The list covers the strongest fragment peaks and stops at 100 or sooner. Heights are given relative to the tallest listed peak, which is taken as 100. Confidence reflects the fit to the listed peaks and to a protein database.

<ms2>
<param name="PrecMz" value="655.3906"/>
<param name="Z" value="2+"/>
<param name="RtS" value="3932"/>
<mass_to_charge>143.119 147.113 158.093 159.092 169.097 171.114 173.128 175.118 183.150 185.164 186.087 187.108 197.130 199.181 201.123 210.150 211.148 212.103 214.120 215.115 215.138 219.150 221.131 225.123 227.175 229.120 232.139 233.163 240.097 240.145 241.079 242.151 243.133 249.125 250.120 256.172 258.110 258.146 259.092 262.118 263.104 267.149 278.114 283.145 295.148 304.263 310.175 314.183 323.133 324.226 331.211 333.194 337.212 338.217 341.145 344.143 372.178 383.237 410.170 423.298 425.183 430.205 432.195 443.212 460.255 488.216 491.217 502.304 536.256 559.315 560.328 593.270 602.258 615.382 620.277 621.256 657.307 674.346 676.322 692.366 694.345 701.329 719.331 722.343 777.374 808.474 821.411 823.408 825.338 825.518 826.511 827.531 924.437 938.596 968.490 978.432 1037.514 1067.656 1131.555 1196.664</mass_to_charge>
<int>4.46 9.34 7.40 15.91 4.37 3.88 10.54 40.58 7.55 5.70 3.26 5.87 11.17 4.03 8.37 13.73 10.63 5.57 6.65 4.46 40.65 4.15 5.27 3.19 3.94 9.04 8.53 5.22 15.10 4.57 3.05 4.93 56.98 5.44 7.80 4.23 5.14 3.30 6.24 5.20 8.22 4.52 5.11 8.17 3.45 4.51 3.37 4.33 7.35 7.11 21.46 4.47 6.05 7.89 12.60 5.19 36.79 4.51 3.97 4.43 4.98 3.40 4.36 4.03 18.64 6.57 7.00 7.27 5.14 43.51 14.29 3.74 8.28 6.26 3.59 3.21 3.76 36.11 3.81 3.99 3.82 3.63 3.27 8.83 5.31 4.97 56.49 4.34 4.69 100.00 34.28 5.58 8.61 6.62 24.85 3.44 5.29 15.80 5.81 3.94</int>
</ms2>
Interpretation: LEEIPLLVLDR, 0.99
Modified residues: none | Theoretical neutral mass: 1308.7653 Da | Intensity explained: 32% | Protein match: Uncharacterized protein C1orf202 (C1orf202, A0A1W2PPE3) | Residues: 114-124 | Species: Homo sapiens
Peak labels: y1-17 at 158.093 | y1 at 175.118 | a2 at 215.138 | b2-18 at 225.123 | b2 at 243.133 | int. IPL at 324.226 | b3 at 372.178 | int. PLLV at 423.298 | y4 at 502.304 | y5 at 615.382 | b7 at 808.474 | y7 at 825.518 | y8 at 938.596 | y9 at 1067.656
Further peaks fit a co-eluting peptide: EQTFGGVNYFFDVEVGR/3 at m/z 655.31, with y2 at 232.139 | b2 at 258.110 | y3 at 331.211 | y5 at 559.315 | y6 at 674.346 | b7 at 719.331 | y7 at 821.411

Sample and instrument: The sample was sourced from Homo sapiens. Sample conditions: material: whole ejaculate; clinical group: healthy normozoospermic fertile. Digestion protease: trypsin. Acquired on Q Exactive HF.